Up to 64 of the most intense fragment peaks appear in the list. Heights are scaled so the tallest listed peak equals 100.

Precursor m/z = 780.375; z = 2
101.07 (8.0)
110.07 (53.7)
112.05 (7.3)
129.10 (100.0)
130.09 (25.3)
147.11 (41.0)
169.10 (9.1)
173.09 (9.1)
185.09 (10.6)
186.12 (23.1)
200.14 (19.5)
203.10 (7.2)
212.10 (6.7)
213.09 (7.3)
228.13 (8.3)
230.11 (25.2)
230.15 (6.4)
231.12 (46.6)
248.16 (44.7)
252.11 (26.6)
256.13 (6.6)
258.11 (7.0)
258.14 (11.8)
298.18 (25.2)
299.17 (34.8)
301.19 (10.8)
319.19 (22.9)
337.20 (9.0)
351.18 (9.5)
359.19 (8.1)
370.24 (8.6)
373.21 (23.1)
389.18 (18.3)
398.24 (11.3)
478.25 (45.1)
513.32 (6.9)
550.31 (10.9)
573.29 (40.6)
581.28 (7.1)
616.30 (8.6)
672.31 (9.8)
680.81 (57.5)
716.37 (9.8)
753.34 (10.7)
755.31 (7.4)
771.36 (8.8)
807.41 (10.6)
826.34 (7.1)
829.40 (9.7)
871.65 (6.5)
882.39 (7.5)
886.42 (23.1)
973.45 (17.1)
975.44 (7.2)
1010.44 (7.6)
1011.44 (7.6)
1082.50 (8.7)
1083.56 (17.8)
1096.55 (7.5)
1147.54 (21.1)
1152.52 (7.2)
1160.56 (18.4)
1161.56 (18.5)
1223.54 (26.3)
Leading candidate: AKHNVQEGW(+31.99)TETK
Probability correct: 90%
Runners-up: none
Calculated monoisotopic mass: 1558.7376 Da | Matched intensity: 46% | Neutral mass: 1558.735 Da
Peak assignments:
101.07 (8.0) (imm(Q))
110.07 (53.7) (imm(H))
112.05 (7.3) (?)
129.10 (100.0) (y1-H2O)
130.09 (25.3) (y1-NH3)
147.11 (41.0) (y1)
169.10 (9.1) (?)
173.09 (9.1) (?)
185.09 (10.6) (?)
186.12 (23.1) (?)
200.14 (19.5) (b2)
203.10 (7.2) (?)
212.10 (6.7) (?)
213.09 (7.3) (?)
228.13 (8.3) (?)
230.11 (25.2) (?)
230.15 (6.4) (y2-H2O)
231.12 (46.6) (?)
248.16 (44.7) (y2)
252.11 (26.6) (?)
256.13 (6.6) (?)
258.11 (7.0) (?)
258.14 (11.8) (?)
298.18 (25.2) (?)
299.17 (34.8) (?)
301.19 (10.8) (?)
319.19 (22.9) (b3-H2O)
337.20 (9.0) (b3)
351.18 (9.5) (int(HNV))
359.19 (8.1) (y3-H2O)
370.24 (8.6) (?)
373.21 (23.1) (?)
389.18 (18.3) (?)
398.24 (11.3) (?)
478.25 (45.1) (y4)
513.32 (6.9) (?)
550.31 (10.9) (b5)
573.29 (40.6) (?)
581.28 (7.1) (?)
616.30 (8.6) (?)
672.31 (9.8) (?)
680.81 (57.5) (y11++)
716.37 (9.8) (?)
753.34 (10.7) (y6)
755.31 (7.4) (?)
771.36 (8.8) (prec-H2O++)
807.41 (10.6) (b7)
826.34 (7.1) (?)
829.40 (9.7) (?)
871.65 (6.5) (?)
882.39 (7.5) (y7)
886.42 (23.1) (?)
973.45 (17.1) (?)
975.44 (7.2) (?)
1010.44 (7.6) (y8)
1011.44 (7.6) (y8 iso1)
1082.50 (8.7) (b9)
1083.56 (17.8) (?)
1096.55 (7.5) (?)
1147.54 (21.1) (?)
1152.52 (7.2) (?)
1160.56 (18.4) (?)
1161.56 (18.5) (?)
1223.54 (26.3) (?)

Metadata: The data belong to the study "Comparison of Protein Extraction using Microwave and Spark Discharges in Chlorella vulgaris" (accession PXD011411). The sample was sourced from Chlorella vulgaris. Recorded for this sample: material: whole cells; treatment: spark discharge; extract: pellet; time: directly processed. Peptides were generated by digestion with trypsin. The mass spectrometer used was Q Exactive, with HCD as the fragmentation method.